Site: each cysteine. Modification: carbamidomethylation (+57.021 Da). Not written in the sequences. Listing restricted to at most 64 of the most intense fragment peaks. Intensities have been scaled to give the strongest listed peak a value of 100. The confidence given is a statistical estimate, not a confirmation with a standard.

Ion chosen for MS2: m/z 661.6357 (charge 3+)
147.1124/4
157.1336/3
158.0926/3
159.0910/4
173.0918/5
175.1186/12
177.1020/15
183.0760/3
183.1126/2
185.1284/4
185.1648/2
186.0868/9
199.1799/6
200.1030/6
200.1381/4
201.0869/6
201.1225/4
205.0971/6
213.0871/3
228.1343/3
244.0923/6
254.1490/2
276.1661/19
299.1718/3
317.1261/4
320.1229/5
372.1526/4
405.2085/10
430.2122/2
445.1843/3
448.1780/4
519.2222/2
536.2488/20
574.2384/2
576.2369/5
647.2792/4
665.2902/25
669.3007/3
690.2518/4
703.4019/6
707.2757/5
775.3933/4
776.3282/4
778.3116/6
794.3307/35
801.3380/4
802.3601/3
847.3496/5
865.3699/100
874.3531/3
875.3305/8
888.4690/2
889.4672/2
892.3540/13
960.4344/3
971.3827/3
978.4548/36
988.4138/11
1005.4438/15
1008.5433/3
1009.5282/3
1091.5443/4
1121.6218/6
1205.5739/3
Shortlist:
1. GFDQQMANIIAEEMETR (0.99)
Chemical formula: C82H131N23O30S2
Explained intensity: 86%
Bonds covered: 15 of 16
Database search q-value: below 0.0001
Measured neutral mass: 1981.885 Da
Stretches of unproven order: G1-F2
Fragment annotation:
157.13  int. IA-CO
158.09  y1-NH3
173.09  int. AE-CO
175.12  y1
177.10  a2
183.08  int. AE-H2O
185.13  int. IA
186.09  int. AN
200.14  int. NI-CO
201.09  int. AE
205.10  b2
228.13  int. NI
244.09  int. DQ
276.17  y2
299.17  int. ANI
317.13  int. MAN
320.12  b3
372.15  int. DQQ
405.21  y3
430.21  int. MANI
445.18  int. QMAN
448.18  b4
519.22  y4-NH3
536.25  y4
576.24  b5
647.28  y5-H2O
665.29  y5
690.25  b6-NH3
707.28  b6
776.33  y6-H2O
778.31  b7
794.33  y6
847.35  y7-H2O
865.37  y7
874.35  b8-H2O
875.33  b8-NH3
892.35  b8
960.43  y8-H2O
978.45  y8
988.41  b9-NH3
1005.44  b9
1091.54  y9
1205.57  y10

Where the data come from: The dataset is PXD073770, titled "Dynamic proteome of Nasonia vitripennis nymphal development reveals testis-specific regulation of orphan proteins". Taxonomy: Nasonia vitripennis. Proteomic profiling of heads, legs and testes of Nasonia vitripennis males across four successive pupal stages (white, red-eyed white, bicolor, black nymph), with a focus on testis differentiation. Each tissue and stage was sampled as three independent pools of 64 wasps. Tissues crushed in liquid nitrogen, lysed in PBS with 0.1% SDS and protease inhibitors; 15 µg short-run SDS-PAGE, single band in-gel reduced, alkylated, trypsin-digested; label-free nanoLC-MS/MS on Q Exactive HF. Proteins were cut into peptides with trypsin. The instrument was Q Exactive HF.